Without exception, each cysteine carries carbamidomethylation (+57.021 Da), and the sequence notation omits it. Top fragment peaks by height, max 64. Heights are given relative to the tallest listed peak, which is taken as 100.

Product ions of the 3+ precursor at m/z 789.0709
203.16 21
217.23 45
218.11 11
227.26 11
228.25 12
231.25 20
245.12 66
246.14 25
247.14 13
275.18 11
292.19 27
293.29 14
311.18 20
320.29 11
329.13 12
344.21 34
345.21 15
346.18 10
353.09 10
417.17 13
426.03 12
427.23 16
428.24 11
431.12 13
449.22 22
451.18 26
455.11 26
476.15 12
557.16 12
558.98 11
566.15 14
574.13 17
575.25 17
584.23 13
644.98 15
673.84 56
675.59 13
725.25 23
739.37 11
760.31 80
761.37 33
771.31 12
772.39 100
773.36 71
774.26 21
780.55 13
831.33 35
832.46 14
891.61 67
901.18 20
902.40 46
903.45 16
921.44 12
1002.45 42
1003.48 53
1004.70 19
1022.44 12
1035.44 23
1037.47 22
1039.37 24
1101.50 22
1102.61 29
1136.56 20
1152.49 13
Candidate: YKYEPLSQGFLHAAPPDIYR
Posterior probability: 0.99
Next best: none in contention
Modifications: none
Molecular formula: C112H161N27O30
Theoretical neutral mass: 2364.1903 Da
Precursor error: +0.3 ppm
Explained intensity: 31%
Backbone bonds with an ion: 10 of 19
Protein: Uncharacterized aminotransferase YhxA (yhxA, P33189)
Precursor neutral mass: 2364.191 Da
Labelled peaks:
203.16 21 ?
217.23 45 ?
218.11 11 ?
227.26 11 ?
228.25 12 b3^2+
231.25 20 ?
245.12 66 ?
246.14 25 ?
247.14 13 ?
275.18 11 ?
292.19 27 ?
293.29 14 ?
311.18 20 ?
320.29 11 ?
329.13 12 ?
344.21 34 ?
345.21 15 ?
346.18 10 ?
353.09 10 ?
417.17 13 ?
426.03 12 ?
427.23 16 a3
428.24 11 ?
431.12 13 ?
449.22 22 ?
451.18 26 y3
455.11 26 b3
476.15 12 ?
557.16 12 ?
558.98 11 ?
566.15 14 y4 or b4-18
574.13 17 ?
575.25 17 ?
584.23 13 b4
644.98 15 ?
673.84 56 ?
675.59 13 ?
725.25 23 ?
739.37 11 ?
760.31 80 y6
761.37 33 y6 13C
771.31 12 ?
772.39 100 ?
773.36 71 ?
774.26 21 ?
780.55 13 ?
831.33 35 y7
832.46 14 y7 13C
891.61 67 y16^2+
901.18 20 ?
902.40 46 y8
903.45 16 y8 13C
921.44 12 ?
1002.45 42 ?
1003.48 53 ?
1004.70 19 ?
1022.44 12 y9-17
1035.44 23 ?
1037.47 22 y18^2+
1039.37 24 y9
1101.50 22 y19^2+
1102.61 29 ?
1136.56 20 ?
1152.49 13 y10

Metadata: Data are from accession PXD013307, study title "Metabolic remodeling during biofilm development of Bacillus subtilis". The sample analysed here came from Bacillus subtilis subsp. subtilis NCIB 3610 = ATCC 6051 = DSM 10. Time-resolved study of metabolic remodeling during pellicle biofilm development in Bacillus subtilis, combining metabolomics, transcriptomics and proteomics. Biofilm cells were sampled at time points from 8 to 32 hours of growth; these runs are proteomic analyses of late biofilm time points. Experimental condition: strain: NCIB 3610; material: pellicle biofilm cells; time: 28 h. Protease used: trypsin. Dissociation method: HCD. Fragment masses are of low resolution, good to about 0.5 m/z.